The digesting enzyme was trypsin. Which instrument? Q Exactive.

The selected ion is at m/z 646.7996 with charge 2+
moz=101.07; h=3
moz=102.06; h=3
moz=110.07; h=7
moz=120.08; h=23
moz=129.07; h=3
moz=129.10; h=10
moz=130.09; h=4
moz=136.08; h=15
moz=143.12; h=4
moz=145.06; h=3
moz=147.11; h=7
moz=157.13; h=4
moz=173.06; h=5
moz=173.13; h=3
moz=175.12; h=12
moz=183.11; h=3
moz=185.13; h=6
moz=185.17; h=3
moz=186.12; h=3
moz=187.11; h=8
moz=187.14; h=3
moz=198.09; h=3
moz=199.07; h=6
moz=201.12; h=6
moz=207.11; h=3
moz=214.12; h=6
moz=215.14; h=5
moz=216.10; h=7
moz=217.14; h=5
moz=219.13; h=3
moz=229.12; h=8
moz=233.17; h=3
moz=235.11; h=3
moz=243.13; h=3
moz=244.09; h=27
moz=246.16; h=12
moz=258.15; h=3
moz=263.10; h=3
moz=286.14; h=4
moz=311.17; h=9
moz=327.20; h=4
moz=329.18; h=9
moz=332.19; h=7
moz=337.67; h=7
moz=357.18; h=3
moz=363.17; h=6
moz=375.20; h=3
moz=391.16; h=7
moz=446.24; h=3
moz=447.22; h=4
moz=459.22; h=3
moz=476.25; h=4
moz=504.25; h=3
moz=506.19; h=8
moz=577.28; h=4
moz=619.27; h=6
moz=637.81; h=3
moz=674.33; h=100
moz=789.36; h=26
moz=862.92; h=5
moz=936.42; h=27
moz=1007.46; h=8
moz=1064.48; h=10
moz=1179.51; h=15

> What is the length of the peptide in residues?
It has 12 residues.

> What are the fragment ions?
175.12	y(1) +R
246.16	y(2) +A
375.20	y(3) +E
446.24	y(4) +A
577.28	y(5) +M
674.33	y(6) +P
337.67	y(6) 2+
789.36	y(7) +D
936.42	y(8) +F
1007.46	y(9) +A
1064.48	y(10) +G
1179.51	y(11) +D
229.12	b(2) +LD
286.14	b(3) +G
357.18	b(4) +A
504.25	b(5) +F
619.27	b(6) +D
201.12	a(2)
258.15	a(3)
329.18	a(4)
476.25	a(5)
101.07	GA-CO internal
129.07	GA internal
145.06	DG-CO internal
173.06	DG internal
235.11	FD-CO internal
244.09	DGA internal
263.10	FD internal
391.16	DGAF internal
102.06	imm(E)
120.08	imm(F)

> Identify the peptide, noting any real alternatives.
1. LDGAFDPMAEAR, secure